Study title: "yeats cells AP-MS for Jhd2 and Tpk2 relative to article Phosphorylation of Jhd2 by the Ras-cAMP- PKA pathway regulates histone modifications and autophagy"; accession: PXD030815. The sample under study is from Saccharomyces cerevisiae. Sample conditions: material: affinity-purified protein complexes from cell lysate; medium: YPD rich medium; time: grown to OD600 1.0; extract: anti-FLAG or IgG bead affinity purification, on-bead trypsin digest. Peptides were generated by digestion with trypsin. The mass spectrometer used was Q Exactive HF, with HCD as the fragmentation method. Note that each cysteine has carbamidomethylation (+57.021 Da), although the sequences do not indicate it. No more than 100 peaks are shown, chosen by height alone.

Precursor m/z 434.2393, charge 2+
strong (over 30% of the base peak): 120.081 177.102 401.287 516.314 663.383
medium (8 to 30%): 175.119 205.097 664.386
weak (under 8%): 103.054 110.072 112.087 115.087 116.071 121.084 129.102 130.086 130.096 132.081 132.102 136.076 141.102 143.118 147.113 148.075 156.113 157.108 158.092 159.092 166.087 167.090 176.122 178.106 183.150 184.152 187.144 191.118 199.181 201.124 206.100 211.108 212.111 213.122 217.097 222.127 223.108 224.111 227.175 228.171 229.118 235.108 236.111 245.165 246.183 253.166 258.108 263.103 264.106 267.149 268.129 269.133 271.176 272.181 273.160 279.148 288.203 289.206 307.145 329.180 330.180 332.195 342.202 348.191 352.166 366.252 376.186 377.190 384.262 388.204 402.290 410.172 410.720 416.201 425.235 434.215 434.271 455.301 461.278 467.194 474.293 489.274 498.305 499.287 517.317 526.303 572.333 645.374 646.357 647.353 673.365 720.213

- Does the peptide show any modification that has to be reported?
  No modification to report.

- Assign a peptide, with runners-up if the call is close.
  GFFDILR
Certainty: 99%

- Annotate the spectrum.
  R-NH3 immonium 112.087; F immonium 120.081; F immonium isotope 121.084; y(1)-H2O+ 157.108; y(1)-NH3+ 158.092; y(1)+ 175.119; y(1)+ isotope 176.122; a(2)+ 177.102; a(2)+ isotope 178.106; internal IL-CO 199.181; internal DI-CO 201.124; b(2)+ 205.097; b(2)+ isotope 206.100; internal IL 227.175; internal DI 229.118; internal FD-CO 235.108; internal FD-CO isotope 236.111; internal FD 263.103; internal FD isotope 264.106; y(2)-NH3+ 271.176; y(2)-NH3+ isotope 272.181; y(2)+ 288.203; y(2)+ isotope 289.206; y(5)++ 332.195; internal DIL 342.202; b(3)+ 352.166; internal FDI 376.186; internal FDI isotope 377.190; y(3)-NH3+ 384.262; y(3)+ 401.287; y(3)+ isotope 402.290; internal FFD 410.172; p-H2O++ 425.235; b(4)+ 467.194; internal FDIL 489.274; y(4)-H2O+ 498.305; y(4)-NH3+ 499.287; y(4)+ 516.314; y(4)+ isotope 517.317; y(5)-H2O+ 645.374; y(5)-NH3+ 646.357; y(5)+ 663.383; y(5)+ isotope 664.386

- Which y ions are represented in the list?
  y1, y2, y3, y4 and y5.

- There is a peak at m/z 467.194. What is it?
  At m/z 467.194: b(4)+, corresponding to the first 4 residues (GFFD), charge 1+.

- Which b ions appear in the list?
  b2, b3 and b4.